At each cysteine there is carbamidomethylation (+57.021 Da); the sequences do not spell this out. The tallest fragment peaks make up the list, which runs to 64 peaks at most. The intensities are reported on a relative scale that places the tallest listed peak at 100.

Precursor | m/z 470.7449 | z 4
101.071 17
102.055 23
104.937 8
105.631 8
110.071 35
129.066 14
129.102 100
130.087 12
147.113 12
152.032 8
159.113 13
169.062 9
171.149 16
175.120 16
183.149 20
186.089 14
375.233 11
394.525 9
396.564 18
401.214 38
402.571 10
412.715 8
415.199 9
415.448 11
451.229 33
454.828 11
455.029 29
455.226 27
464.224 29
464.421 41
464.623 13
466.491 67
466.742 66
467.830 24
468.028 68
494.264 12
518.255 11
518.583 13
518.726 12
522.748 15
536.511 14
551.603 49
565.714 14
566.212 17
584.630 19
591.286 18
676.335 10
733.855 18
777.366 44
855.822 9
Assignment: KVVSDAVHKREDDPER [0.99]
Molecular formula: C78H130N26O28
Theoretical neutral mass: 1878.9548 Da
Precursor error: -2.3 ppm
Explained intensity: 42%
Backbone bonds with an ion: 9 of 15
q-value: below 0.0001
Precursor neutral mass: 1878.950 Da
Fragment matches: imm E = 102.055, imm H = 110.071, y1 = 175.120, y9(3+) = 394.525, y3 = 401.214, y11(3+) = 451.229, precursor-17(4+) = 466.491, precursor-17(4+) 13C = 466.742, y13(3+) = 518.583, y8(2+) = 522.748, y14(3+) = 551.603, y15(3+) = 584.630, y9(2+) = 591.286, y11(2+) = 676.335, y12(2+) = 733.855, y13(2+) = 777.366

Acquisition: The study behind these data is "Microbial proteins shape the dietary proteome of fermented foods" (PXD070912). The sample was digested using trypsin. Instrument used: Orbitrap Exploris 480. Fragmentation used: HCD.